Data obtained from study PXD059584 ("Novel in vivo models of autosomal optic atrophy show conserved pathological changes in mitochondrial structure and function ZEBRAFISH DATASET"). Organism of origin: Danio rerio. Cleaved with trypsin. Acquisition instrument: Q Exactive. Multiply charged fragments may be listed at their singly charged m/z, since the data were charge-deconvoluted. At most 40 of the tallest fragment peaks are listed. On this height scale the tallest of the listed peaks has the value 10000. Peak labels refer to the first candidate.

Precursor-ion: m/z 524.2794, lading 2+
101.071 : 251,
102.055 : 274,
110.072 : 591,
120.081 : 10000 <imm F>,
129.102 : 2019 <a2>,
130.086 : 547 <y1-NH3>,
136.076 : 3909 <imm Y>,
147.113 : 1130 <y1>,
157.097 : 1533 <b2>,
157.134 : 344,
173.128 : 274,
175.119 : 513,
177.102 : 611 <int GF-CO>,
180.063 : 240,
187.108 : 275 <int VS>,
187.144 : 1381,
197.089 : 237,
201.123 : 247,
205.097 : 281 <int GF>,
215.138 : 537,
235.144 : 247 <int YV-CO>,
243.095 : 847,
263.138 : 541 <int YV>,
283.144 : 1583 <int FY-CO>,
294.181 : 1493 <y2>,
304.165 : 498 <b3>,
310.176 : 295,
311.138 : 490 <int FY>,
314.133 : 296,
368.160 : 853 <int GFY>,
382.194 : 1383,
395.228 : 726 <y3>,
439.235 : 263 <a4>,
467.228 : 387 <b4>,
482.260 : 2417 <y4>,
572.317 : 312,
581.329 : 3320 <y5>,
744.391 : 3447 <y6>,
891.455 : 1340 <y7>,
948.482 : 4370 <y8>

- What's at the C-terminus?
  It is lysine (K).

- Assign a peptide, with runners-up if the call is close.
  VGFYVSTFK
Reliability: confident
Runners-up: -

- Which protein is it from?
  Amphiphysin isoform X1 (amph, A0A8M3AXC2), residues 199 to 207.

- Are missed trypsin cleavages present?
  None were missed.

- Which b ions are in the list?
  b2, b3 and b4.